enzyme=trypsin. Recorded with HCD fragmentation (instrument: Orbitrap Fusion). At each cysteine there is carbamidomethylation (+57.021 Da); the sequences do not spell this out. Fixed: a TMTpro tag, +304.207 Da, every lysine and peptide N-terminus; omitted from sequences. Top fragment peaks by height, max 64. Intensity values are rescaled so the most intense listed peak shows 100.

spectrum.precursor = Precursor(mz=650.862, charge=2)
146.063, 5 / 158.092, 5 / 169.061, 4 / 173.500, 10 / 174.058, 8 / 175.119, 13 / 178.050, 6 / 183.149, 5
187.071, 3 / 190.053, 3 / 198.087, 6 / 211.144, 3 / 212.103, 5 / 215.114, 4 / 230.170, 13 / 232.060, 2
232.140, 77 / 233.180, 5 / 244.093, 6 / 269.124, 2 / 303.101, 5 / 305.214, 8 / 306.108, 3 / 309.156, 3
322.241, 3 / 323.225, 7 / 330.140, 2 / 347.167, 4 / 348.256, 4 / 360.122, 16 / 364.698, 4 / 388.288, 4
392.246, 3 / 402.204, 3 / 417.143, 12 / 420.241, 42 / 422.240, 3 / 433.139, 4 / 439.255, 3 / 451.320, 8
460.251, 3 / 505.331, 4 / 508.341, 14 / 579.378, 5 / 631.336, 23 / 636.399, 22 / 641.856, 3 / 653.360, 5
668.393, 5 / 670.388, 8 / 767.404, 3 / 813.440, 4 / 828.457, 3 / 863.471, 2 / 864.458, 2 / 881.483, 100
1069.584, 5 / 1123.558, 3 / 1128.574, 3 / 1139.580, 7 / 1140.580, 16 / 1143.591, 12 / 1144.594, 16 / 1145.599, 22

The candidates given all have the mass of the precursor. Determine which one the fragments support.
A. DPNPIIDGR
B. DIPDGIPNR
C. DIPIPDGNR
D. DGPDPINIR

Which one? A, DPNPIIDGR. Matched b and y ions stand at 9 for A, 3 for B, 3 for C and 3 for D.

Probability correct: 99%
Peak assignments:
881.483 y8
232.140 y2
420.241 b1
631.336 b3
175.119 y1
305.214 whole tag
670.388 y6
183.149 int(PI-CO)
212.103 int(PN)
158.092 y1-NH3
1069.584 b7
653.360 y6-NH3
215.114 y2-NH3
347.167 y3
439.255 int(PIID)
641.856 p-H2O(2+)
211.144 int(PI)
392.246 a1
309.156 int(PNP)
460.251 y4
422.240 int(PNPI)
767.404 y7-NH3
863.471 y8-H2O
864.458 y8-NH3
330.140 y3-NH3